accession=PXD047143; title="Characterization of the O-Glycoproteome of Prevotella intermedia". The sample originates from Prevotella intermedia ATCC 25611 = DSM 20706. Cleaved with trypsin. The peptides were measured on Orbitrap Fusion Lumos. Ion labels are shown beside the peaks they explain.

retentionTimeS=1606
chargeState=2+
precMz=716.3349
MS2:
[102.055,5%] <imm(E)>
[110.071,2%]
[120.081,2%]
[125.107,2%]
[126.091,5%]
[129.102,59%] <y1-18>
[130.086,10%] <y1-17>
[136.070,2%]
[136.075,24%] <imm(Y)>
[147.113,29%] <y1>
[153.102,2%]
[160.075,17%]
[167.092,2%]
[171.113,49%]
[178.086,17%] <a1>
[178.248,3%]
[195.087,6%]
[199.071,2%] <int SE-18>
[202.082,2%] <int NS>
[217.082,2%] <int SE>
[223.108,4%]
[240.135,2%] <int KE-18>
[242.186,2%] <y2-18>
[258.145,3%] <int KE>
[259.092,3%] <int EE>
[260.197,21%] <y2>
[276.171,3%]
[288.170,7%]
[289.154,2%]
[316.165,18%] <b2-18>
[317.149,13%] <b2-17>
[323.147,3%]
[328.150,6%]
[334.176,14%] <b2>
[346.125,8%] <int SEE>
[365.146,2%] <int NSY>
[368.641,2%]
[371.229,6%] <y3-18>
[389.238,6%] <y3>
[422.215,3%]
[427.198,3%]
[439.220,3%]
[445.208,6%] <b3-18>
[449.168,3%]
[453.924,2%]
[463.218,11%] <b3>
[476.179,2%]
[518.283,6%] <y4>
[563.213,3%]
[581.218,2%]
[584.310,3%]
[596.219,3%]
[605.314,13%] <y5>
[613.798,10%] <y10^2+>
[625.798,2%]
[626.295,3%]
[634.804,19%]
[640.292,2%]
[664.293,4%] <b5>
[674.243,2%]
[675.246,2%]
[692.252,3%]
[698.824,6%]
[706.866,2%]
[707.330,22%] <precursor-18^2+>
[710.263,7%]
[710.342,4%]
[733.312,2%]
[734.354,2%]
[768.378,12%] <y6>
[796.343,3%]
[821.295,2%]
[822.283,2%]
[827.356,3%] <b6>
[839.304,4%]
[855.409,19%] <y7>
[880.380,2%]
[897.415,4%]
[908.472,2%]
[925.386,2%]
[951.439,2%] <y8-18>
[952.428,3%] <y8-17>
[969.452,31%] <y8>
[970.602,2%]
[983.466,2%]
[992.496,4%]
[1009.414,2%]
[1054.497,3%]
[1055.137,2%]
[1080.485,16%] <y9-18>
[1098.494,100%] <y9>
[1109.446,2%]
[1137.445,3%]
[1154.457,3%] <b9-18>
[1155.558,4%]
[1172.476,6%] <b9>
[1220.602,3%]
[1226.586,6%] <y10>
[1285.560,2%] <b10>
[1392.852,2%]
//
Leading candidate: (ac)-YKENSYSEEIK (prob. 80%) or anything else (prob. 20%)